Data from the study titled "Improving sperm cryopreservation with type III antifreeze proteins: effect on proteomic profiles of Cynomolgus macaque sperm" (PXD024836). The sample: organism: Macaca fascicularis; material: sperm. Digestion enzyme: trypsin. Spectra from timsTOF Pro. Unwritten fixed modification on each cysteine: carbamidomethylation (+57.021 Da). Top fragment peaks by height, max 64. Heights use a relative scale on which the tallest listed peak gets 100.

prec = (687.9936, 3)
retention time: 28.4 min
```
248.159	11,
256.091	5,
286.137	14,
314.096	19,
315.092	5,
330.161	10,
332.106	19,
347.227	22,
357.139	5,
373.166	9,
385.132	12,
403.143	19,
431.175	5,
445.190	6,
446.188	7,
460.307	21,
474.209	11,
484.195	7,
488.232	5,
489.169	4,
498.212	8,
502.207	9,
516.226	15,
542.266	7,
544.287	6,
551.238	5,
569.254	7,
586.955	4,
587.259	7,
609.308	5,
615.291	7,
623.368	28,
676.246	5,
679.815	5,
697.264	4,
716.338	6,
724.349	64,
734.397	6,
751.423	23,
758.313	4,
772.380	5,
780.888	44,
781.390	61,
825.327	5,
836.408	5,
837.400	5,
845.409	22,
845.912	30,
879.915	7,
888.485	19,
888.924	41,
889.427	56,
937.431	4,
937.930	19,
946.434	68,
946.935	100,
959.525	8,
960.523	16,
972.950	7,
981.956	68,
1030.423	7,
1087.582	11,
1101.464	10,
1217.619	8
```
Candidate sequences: {"VADSELACEQAHQYLVTK": "very strong, 99%"}
Modified residues: only the fixed ones
Molecular formula: C88H140N24O31S
Mass error: -12.0 ppm
Bonds covered: 14 of 17
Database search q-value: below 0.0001
Observed mass: 2060.959 Da
Marked peaks:
```
248.159	11 [y2],
256.091	5 [?],
286.137	14 [b3],
314.096	19 [internal DSE-H2O],
315.092	5 [?],
330.161	10 [internal SEL],
332.106	19 [internal DSE],
347.227	22 [y3],
357.139	5 [?],
373.166	9 [b4],
385.132	12 [?],
403.143	19 [internal ADSE],
431.175	5 [?],
445.190	6 [internal DSEL],
446.188	7 [?],
460.307	21 [y4],
474.209	11 [?],
484.195	7 [b5-H2O],
488.232	5 [?],
489.169	4 [internal ACEQ],
498.212	8 [?],
502.207	9 [b5],
516.226	15 [?],
542.266	7 [internal HQYL],
544.287	6 [y9²⁺],
551.238	5 [?],
569.254	7 [?],
586.955	4 [?],
587.259	7 [?],
609.308	5 [?],
615.291	7 [b6],
623.368	28 [y5],
676.246	5 [?],
679.815	5 [y11-H2O²⁺],
697.264	4 [?],
716.338	6 [?],
724.349	64 [y12²⁺],
734.397	6 [y6-NH3],
751.423	23 [y6],
758.313	4 [?],
772.380	5 [y13-NH3²⁺],
780.888	44 [y13²⁺],
781.390	61 [y13²⁺+i],
825.327	5 [?],
836.408	5 [y14-H2O²⁺],
837.400	5 [?],
845.409	22 [y14²⁺],
845.912	30 [y14²⁺+i],
879.915	7 [y15-H2O²⁺],
888.485	19 [y7],
888.924	41 [y15²⁺],
889.427	56 [y15²⁺+i],
937.431	4 [y16-H2O²⁺],
937.930	19 [y16-NH3²⁺],
946.434	68 [y16²⁺],
946.935	100 [y16²⁺+i],
959.525	8 [y8],
960.523	16 [?],
972.950	7 [y17-H2O²⁺],
981.956	68 [y17²⁺],
1030.423	7 [?],
1087.582	11 [y9],
1101.464	10 [?],
1217.619	8 [?]
```